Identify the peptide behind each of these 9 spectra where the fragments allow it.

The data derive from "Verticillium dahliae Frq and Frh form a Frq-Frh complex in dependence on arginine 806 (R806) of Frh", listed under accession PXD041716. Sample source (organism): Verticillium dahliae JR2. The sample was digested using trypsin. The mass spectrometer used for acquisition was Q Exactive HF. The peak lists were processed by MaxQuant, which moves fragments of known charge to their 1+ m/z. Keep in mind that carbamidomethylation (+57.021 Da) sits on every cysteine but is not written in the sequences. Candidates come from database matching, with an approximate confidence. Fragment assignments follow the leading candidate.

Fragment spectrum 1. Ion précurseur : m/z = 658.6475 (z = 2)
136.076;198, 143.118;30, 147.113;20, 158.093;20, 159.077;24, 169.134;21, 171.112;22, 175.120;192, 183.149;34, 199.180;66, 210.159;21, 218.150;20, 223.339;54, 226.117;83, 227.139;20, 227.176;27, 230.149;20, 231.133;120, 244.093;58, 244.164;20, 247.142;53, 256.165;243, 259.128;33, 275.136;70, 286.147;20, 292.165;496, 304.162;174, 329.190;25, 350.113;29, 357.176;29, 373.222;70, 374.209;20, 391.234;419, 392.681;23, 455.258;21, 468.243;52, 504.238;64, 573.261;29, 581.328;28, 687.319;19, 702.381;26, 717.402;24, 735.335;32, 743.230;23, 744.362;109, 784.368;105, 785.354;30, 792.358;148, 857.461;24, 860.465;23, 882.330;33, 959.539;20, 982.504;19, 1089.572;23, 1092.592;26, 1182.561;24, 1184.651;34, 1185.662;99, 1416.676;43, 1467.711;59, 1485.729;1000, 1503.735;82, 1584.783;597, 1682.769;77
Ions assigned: -
Proposed peptide: no reliable match

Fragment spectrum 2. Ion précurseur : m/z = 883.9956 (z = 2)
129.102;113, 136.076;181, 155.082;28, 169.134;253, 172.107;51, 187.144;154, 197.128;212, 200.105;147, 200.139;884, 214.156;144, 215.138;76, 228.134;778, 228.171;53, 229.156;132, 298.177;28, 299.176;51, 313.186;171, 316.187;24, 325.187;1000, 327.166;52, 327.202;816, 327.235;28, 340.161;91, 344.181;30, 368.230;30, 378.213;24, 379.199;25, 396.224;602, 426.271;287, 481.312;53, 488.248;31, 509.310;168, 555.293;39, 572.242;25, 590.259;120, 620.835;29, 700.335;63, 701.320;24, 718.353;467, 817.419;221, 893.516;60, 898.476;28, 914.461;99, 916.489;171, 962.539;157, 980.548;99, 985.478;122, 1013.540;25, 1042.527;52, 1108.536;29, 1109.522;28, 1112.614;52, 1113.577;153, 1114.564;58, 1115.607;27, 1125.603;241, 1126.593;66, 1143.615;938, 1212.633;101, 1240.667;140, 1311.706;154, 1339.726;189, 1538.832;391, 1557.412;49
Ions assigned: -
Proposed peptide: unknown

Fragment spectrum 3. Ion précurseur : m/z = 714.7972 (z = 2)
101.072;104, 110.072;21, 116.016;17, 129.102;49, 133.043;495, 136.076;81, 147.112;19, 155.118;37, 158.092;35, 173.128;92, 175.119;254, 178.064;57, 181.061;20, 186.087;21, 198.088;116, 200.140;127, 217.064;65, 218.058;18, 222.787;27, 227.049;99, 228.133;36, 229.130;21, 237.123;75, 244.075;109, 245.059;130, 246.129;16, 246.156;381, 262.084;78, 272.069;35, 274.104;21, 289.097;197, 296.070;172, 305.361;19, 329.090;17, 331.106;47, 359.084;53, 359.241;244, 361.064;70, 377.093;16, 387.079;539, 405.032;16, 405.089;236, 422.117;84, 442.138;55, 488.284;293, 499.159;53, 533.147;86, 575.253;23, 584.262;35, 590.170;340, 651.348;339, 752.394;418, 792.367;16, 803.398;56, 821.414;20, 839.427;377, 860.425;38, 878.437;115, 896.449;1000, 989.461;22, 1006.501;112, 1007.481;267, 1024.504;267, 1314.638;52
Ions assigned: -
Proposed peptide: not identified

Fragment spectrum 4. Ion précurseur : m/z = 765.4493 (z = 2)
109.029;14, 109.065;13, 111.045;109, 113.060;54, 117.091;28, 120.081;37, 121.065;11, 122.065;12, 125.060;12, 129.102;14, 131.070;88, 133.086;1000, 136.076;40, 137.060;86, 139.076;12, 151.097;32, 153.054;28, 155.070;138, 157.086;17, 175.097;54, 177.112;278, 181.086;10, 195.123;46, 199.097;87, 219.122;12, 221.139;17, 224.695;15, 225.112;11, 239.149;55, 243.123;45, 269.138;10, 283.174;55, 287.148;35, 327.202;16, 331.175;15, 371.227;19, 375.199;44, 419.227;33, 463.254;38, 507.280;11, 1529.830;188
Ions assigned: -
Proposed peptide: unidentified

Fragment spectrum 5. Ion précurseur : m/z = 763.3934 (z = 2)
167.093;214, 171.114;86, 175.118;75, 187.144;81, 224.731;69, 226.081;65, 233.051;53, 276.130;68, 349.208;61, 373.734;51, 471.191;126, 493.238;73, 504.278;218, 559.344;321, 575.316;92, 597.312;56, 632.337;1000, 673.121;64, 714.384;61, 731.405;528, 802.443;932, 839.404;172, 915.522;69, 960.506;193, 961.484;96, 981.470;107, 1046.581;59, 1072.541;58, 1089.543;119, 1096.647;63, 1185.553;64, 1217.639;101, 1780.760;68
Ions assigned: -
Proposed peptide: no reliable match

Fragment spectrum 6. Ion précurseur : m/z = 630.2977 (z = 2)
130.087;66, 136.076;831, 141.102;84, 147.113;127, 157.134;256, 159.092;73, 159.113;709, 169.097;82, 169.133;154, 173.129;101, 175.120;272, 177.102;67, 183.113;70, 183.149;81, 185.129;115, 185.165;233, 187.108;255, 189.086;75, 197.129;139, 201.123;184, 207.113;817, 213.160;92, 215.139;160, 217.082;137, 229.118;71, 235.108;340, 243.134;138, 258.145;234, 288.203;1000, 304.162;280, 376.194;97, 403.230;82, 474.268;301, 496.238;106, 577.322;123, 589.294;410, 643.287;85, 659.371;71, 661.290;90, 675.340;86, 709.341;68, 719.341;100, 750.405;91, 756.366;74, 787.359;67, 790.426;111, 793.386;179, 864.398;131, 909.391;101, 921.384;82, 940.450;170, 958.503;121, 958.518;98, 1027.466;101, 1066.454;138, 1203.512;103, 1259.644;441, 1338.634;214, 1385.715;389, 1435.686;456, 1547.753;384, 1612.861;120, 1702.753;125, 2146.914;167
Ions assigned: -
Proposed peptide: no peptide assigned

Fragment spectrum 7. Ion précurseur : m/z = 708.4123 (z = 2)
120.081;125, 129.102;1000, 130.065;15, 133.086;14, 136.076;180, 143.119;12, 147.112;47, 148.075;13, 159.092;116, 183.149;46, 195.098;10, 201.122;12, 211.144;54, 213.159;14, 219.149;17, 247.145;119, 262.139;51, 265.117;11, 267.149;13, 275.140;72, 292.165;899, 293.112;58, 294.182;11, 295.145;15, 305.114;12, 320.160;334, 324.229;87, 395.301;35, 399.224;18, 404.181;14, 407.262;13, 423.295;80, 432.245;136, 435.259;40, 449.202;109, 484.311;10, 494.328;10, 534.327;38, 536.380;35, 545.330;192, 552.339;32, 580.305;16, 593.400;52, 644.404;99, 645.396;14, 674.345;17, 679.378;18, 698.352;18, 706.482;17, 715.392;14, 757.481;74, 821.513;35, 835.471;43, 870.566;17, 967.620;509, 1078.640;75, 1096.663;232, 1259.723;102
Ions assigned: -
Proposed peptide: unidentified

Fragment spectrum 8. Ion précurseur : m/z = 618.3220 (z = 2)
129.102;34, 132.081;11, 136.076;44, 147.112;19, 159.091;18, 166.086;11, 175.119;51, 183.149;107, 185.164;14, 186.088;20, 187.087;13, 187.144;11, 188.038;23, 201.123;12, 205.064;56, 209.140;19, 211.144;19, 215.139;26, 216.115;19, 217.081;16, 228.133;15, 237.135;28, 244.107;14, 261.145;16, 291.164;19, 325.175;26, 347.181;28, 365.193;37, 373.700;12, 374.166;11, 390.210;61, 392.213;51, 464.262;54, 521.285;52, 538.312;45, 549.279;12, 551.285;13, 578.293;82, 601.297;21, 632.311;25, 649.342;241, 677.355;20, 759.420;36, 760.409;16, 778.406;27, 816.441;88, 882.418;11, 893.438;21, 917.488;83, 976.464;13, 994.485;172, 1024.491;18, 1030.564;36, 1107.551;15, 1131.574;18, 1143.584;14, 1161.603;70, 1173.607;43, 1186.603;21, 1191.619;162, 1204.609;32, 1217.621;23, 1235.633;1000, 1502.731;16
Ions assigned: -
Proposed peptide: no peptide assigned

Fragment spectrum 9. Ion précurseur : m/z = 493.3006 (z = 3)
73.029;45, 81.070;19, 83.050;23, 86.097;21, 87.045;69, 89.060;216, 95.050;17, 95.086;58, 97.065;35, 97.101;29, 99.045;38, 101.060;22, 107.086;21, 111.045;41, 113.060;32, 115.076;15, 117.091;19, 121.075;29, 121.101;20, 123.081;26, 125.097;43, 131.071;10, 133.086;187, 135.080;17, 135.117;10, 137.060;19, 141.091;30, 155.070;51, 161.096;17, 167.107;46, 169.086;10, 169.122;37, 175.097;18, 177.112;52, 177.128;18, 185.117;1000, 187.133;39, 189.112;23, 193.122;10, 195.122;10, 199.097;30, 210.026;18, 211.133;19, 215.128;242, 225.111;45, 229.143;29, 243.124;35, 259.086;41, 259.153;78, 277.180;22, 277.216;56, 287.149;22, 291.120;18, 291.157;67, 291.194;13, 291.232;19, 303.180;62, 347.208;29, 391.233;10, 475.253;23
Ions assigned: -
Proposed peptide: not identified